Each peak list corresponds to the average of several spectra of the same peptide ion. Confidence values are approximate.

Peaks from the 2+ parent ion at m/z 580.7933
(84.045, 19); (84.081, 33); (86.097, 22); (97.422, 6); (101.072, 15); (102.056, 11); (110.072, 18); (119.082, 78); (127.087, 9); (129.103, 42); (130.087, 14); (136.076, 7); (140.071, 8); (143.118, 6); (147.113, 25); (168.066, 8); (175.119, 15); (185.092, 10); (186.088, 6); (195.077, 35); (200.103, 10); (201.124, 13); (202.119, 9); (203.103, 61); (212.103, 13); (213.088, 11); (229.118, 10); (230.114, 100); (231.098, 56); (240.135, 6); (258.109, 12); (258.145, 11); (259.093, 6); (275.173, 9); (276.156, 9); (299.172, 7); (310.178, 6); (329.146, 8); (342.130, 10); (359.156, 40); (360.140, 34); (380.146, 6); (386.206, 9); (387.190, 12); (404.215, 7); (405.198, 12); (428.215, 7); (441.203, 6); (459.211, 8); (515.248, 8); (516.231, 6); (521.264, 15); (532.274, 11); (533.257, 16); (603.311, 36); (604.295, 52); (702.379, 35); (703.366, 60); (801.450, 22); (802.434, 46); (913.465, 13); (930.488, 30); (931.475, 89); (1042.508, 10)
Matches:
- TQEVVAQEQ[Deamidated]K, 0.85
- TQEVVAQ[Deamidated]EQK, 0.15
The peaks do not settle the modification site.
Modifications: deamidation on Q9
Chemical formula: C48H81N13O20
Calculated monoisotopic mass: 1159.5721 Da
Protein match: Chain length determinant protein (wzzB, P76372)
Taxon: Escherichia coli
Order not fixed by the main ion series: T1-Q2
Matched peaks, assuming the first: b_2 230.114; y_8 931.475; y_6 703.366; int(EQ[Deamidated]-CO) 231.098; y_5 604.295; y_7 802.434; y_1-H2O 129.103; b_3 359.156; imm K-NH3 84.081; y_1 147.113; imm E-H2O 84.045; y_4 533.257; y_9-H2O^2+ 521.264; imm Q 101.072; y_1-NH3 130.087; y_8-H2O 913.465; int(EV-CO) 201.124; b_2-H2O 212.103; y_3 405.198; y_3-H2O 387.190; int(QE) 258.109; b_2-NH3 213.088; y_2-H2O 258.145; imm E 102.056; y_9-NH3 1042.508; b_3-NH3 342.130; int(EV) 229.118; int(AQ) 200.103; y_2 276.156; a_2 202.119; y_4-H2O 515.248; int(AQE) 329.146; int(VAQ) 299.172; int(VAQE) 428.215; y_4-NH3 516.231; b_4-NH3 441.203; int(EQ[Deamidated]) 259.093

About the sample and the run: Material from Escherichia coli was analysed. Fragmentation method: HCD.